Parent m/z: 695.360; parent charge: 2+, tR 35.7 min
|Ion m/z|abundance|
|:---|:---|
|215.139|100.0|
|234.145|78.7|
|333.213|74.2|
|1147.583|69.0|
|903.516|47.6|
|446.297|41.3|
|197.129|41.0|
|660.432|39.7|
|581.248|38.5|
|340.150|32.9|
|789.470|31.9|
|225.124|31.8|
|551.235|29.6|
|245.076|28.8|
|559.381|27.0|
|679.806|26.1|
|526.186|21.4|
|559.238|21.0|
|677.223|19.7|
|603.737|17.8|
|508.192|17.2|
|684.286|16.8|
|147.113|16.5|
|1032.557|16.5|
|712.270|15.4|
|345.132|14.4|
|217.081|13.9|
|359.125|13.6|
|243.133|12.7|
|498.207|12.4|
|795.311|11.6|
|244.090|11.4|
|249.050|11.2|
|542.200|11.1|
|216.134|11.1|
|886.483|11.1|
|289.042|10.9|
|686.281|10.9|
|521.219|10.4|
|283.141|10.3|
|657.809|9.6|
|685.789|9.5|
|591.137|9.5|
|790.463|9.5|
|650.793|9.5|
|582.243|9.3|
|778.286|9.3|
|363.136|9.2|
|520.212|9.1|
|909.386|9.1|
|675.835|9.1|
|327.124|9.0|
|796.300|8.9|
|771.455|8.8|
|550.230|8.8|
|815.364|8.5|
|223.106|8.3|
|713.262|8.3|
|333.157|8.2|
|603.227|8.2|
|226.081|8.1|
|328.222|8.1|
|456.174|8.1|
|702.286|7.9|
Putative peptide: ELDENETLIVSK
Reliability: firm, 99%
Mods: none
Molecular formula: C59H100N14O24
Calculated monoisotopic mass: 1388.7035 Da
Share of listed intensity explained: 57%
Protein match: Methylosome protein WDR77 (WDR77, Q9BQA1)
Species: Homo sapiens
Residues the ladder does not order: E1-L2
Marked peaks: 147.113 -> y1 +K; 234.145 -> y2 +S; 333.213 -> y3 +V; 446.297 -> y4 +I; 559.381 -> y5 +L; 660.432 -> y6 +T; 789.470 -> y7 +E; 903.516 -> y8 +N; 1032.557 -> y9 +E; 1147.583 -> y10 +D; 243.133 -> b2 +EL; 216.134 -> y2-H2O; 771.455 -> y7-H2O; 886.483 -> y8-NH3; 225.124 -> b2-H2O; 340.150 -> b3-H2O; 713.262 -> b6-NH3; 215.139 -> a2; 217.081 -> internal-DE-CO; 226.081 -> internal-EN-H2O; 244.090 -> internal-EN; 245.076 -> internal-DE; 328.222 -> internal-TLI

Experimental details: Sample source (organism): Homo sapiens. The study asks how c-Abl phosphorylation of Y223 in the co-chaperone Aha1 changes its interactions, including with Hsp90. FLAG-tagged phosphomimetic (Y223E) and non-phosphorylatable (Y223F) Aha1 were pulled down from HEK293 cells, and their interactomes were compared by 18O-labelling quantitative proteomics with forward and reverse label swaps. Sample details: material: cells; genotype: transient expression of FLAG-hAha1 Y223E and Y223F mutants; extract: anti-FLAG immunoprecipitate; mixed pull-downs: Aha1 Y223E vs Aha1 Y223F. The fragments were produced by HCD.